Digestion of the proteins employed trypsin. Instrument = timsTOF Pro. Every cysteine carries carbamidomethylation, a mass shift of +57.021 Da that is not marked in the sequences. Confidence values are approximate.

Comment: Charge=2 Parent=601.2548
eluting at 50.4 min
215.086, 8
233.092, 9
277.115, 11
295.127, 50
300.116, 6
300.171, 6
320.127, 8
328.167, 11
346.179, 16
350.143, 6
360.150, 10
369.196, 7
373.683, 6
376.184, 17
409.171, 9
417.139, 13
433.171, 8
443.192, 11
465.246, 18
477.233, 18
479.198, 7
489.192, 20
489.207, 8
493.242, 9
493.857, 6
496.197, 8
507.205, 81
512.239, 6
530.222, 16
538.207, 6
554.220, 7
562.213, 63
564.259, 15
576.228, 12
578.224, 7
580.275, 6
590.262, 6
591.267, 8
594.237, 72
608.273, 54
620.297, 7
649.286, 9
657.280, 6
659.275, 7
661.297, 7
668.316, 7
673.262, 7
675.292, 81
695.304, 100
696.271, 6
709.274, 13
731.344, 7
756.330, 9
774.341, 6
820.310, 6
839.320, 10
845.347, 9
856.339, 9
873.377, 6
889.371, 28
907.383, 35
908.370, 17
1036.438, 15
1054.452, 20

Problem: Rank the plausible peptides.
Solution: MTLFDSPDFE
Posterior probability: 0.99
Other candidates: none close

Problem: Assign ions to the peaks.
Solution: b2-18 (215.086), b2 (233.092), y2-18 (277.115), y2 (295.127), int. DSP (300.116), b3-18 (328.167), b3 (346.179), int. LFD (376.184), int. TLFD (477.233), y4-18 (489.192), b4 (493.242), y4 (507.205), y5-18 (576.228), a5 (580.275), b5-18 (590.262), y5 (594.237), b5 (608.273), b6 (695.304), b7-18 (774.341), y7 (856.339), b8-18 (889.371), b8 (907.383), b9-18 (1036.438), b9 (1054.452)